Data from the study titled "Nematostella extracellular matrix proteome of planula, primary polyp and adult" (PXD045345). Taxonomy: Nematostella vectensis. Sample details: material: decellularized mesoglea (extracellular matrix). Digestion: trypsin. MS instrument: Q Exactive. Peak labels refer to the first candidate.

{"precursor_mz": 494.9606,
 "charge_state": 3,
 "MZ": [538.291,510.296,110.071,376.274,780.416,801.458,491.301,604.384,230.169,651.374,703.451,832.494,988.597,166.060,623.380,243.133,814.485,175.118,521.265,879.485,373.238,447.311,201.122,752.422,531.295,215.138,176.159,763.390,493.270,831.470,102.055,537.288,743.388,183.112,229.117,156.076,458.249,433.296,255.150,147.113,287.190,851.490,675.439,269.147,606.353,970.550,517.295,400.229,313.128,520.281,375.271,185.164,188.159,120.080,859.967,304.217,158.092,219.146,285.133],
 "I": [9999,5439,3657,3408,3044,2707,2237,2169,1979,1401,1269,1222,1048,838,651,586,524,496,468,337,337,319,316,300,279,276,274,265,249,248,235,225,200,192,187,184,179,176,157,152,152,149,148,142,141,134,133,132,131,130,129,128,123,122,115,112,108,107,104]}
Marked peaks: 376.274 = y1, 491.301 = y2, 604.384 = y3, 703.451 = y4, 832.494 = y5, 287.190 = b1, 538.291 = b3, 651.374 = b4, 780.416 = b5, 879.485 = b6, 814.485 = y5-H2O, 520.281 = b3-H2O, 521.265 = b3-NH3, 763.390 = b5-NH3, 373.238 = a2, 510.296 = a3, 623.380 = a4, 752.422 = a5, 851.490 = a6, 201.122 = internal EV-CO, 215.138 = internal IE-CO, 229.117 = internal EV, 243.133 = internal IE, 102.055 = E immonium, 110.071 = H immonium, 230.169 = whole tag
Leading candidate: [TMT6plex]-GNHIEVLDK[TMT6plex] [0.99]
Error: -0.5 ppm
Bond coverage: 7 of 8
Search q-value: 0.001
Protein's organism: Nematostella vectensis
Observed mass: 1481.860 Da